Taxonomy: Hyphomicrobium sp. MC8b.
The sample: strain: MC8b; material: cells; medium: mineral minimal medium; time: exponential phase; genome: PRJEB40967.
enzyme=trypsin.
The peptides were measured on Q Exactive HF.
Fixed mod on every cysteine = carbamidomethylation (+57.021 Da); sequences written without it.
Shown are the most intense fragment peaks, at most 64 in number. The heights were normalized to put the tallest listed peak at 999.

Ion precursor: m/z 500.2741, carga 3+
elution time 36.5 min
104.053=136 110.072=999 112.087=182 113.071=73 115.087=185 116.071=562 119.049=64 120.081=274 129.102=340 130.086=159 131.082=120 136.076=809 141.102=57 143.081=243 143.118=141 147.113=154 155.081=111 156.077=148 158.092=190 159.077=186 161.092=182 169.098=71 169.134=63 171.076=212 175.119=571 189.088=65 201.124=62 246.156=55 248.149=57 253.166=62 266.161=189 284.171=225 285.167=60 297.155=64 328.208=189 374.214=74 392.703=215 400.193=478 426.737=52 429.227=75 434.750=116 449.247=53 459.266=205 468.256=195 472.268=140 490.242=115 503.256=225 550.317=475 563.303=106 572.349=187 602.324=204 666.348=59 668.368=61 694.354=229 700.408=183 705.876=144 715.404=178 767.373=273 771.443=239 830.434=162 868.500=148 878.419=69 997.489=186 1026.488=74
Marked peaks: 112.087 imm(R-17), 158.092 y1-17, 175.119 y1, 246.156 y2, 285.167 b3, 374.214 y3, 392.703 b7^2, 400.193 b4, 449.247 b8^2, 503.256 y4, 550.317 y9^2, 563.303 b10^2, 602.324 y5, 705.876 y12-17^2, 715.404 y6, 767.373 b7-17, 830.434 y7
Call: AGRDLRDIVEQAR
ID confidence: high, 99%
Mods: none
Calculated mass: 1497.8012 Da
Precursor mass error: -0.5 ppm
Explained intensity: 30%
Backbone bonds with an ion: 9 of 12
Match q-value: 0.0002
Protein: DNA gyrase subunit B (gyrB, N0AYI5)
Protein positions: 592-604